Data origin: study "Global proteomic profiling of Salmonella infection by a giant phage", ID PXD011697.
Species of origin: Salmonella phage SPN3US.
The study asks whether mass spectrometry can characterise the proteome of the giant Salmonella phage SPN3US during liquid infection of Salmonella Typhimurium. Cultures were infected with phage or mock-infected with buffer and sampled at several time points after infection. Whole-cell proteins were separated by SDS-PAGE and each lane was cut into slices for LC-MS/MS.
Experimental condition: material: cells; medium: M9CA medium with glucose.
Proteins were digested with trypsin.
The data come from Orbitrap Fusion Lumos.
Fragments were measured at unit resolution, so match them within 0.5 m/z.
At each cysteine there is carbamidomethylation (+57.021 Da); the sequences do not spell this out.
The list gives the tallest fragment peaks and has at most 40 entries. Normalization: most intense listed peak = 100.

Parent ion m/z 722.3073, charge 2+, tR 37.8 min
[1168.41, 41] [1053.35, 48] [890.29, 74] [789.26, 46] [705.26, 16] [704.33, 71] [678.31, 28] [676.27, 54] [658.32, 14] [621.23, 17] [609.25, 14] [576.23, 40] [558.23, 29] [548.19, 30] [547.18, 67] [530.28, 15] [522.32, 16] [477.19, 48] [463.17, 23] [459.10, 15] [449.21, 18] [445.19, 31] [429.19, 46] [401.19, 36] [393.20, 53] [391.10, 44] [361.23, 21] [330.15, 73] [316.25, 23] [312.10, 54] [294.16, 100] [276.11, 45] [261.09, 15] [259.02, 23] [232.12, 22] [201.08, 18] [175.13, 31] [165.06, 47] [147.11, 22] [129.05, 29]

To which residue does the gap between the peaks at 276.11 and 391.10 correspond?
It works out to 114.99, which fits aspartate (D) (residue mass 115.03).

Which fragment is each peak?
mz,ion
175.13,y1+
232.12,y2+
361.23,y3+
547.18,y5+
676.27,y6+
789.26,y7+
890.29,y8+
1053.35,y9+
1168.41,y10+
276.11,b2+
391.10,b3+
530.28,y5-NH3+
658.32,y6-H2O+
259.02,b2-NH3+
548.19,y5+ 13C

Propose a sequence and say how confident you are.
M[Oxidation]QDYTLEGEEGR 99%

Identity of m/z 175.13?
It is y1+ at m/z 175.13: the last residue (R), charge 1+.

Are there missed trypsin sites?
Zero.

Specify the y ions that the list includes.
y1, y2, y3, y5, y6, y7, y8, y9 and y10.

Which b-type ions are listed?
b2 and b3.